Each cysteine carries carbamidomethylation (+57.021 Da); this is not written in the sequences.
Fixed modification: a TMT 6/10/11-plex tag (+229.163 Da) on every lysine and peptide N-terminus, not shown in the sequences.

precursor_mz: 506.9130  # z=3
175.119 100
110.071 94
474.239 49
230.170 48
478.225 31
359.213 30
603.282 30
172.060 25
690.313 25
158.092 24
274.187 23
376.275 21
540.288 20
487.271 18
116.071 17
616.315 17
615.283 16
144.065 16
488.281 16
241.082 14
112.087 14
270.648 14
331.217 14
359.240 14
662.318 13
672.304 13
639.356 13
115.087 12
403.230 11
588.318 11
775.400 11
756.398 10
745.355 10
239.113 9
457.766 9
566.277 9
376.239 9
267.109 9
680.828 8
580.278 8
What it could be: {"EN(deam)ESLTHSTDR": "very high, 99%"}
Modified residues: deamidation on N2; Molecular formula: C58[13C]4H100N17[15N]O26; Calculated monoisotopic mass: 1517.7161 Da; Error: +0.7 ppm; Matched intensity: 60%; Backbone bonds with an ion: 7 of 10; Organism: Homo sapiens; Residues whose order the peaks leave open: L5-T6, S8-D10
Matched peaks:
imm H 110.071
imm R-NH3 112.087
y1-NH3 158.092
y1 175.119
tag ion 230.170
internal TH 239.113
a1 331.217
b1 359.213
b2 474.239
y4 478.225
b3 603.282
y5 615.283
a4 662.318
b4-H2O 672.304
b4 690.313

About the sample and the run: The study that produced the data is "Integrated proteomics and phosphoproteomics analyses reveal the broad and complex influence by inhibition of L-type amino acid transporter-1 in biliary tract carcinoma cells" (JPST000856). Sample origin: Homo sapiens. Experimental condition: strain: KKU-100; material: biliary tract cancer cells; extract: whole proteome. The protease here was trypsin. For these measurements the instrument was Q Exactive.